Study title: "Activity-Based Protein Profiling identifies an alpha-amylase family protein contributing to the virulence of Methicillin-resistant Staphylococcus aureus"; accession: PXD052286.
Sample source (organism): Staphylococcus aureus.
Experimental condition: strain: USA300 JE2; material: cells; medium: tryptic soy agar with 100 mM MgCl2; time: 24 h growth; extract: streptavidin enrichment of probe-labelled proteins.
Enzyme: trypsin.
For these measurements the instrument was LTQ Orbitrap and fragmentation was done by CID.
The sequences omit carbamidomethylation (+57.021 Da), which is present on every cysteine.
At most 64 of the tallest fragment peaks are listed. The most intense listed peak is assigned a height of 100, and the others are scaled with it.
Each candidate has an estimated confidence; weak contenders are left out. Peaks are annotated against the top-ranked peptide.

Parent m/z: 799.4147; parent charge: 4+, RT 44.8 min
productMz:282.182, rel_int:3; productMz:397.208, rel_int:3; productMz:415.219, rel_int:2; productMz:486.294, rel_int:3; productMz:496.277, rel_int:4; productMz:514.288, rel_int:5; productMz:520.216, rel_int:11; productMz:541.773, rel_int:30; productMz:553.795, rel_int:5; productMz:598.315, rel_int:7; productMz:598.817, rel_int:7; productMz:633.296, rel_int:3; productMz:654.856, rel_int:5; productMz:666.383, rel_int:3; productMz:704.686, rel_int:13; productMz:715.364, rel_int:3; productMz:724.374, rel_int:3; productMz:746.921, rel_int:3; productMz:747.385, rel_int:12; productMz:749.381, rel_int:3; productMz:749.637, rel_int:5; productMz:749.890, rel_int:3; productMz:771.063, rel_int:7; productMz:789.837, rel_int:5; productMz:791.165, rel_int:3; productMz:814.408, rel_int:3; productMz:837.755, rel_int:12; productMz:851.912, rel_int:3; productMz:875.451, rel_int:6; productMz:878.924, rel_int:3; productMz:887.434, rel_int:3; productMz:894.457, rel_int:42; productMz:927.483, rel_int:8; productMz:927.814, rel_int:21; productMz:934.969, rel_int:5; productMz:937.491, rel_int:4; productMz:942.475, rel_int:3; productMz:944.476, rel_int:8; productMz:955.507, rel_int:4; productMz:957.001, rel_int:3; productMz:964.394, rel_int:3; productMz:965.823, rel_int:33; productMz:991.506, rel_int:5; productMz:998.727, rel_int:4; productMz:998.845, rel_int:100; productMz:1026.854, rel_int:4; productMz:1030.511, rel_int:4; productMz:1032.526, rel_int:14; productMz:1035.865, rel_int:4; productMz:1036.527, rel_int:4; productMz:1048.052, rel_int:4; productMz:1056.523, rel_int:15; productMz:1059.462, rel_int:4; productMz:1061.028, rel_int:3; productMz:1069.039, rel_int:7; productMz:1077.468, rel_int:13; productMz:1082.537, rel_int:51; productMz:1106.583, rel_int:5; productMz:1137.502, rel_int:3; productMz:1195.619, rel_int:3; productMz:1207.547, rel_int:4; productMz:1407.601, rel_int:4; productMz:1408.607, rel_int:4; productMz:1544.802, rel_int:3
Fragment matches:
724.374 → y6
1082.537 → y10
541.773 → y10^2
1195.619 → y11 +I
598.315 → y11^2
654.856 → y12^2 +L
746.921 → y14^2 +AL
1056.523 → y19^2
704.686 → y19^3
747.385 → y20^3 +K
771.063 → y21^3 +A
837.755 → y23^3 +AE
875.451 → y24^3 +I
894.457 → y25^3 +G
927.483 → y26^3 +V
965.823 → y27^3 +D
998.845 → y28^3 +V
749.381 → y28^4
1032.526 → y29^3 +T
415.219 → b4
514.288 → b5 +V
955.507 → b10
851.912 → b16^2
887.434 → b17^2 +A
282.182 → b3-H2O
397.208 → b4-H2O
496.277 → b5-H2O
666.383 → b7-H2O
937.491 → b10-H2O
878.924 → b17-NH3^2
934.969 → b18-H2O^2
991.506 → b19-H2O^2
1048.052 → b20-H2O^2
486.294 → a5
598.817 → y11^2 iso1
749.637 → y28^4 iso1
749.890 → y28^4 iso2
927.814 → y26^3 iso1
Top candidate: VTVDVGIAEAKPEDYDALLIPGGFSPDHLR
ID confidence: 99%
Modifications: none
Mass error: +0.0 ppm
Matched intensity: 79%
Cleavages seen: 16 of 29